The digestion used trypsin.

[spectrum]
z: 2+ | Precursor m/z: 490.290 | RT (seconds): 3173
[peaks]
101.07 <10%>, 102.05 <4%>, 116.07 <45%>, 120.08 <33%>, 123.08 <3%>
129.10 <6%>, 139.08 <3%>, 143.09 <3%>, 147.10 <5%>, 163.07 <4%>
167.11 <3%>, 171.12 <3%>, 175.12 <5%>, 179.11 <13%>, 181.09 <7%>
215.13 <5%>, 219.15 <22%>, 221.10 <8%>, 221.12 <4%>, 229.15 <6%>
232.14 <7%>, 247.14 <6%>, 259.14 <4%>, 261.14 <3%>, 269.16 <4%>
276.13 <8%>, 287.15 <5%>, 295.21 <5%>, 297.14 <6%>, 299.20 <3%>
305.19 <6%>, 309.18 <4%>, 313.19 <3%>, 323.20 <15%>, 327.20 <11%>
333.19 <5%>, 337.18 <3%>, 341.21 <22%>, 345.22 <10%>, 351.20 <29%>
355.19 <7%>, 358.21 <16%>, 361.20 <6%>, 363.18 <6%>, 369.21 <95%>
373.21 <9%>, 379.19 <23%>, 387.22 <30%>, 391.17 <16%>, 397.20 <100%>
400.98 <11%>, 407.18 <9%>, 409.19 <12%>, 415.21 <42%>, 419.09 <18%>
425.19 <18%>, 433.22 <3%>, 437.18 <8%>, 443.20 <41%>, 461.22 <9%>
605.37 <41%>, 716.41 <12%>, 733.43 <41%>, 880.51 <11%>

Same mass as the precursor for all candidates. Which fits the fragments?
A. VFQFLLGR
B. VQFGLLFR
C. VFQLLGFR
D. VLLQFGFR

Best fit: A
b and y ion matches: 7 for A, 3 for B, 5 for C and 2 for D.

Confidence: 99%
Assigned peaks:
imm Q	101.07
imm F	120.08
y1	175.12
a2	219.15
y2	232.14
b2	247.14
y3	345.22
y5	605.37
y6-NH3	716.41
y6	733.43
y7	880.51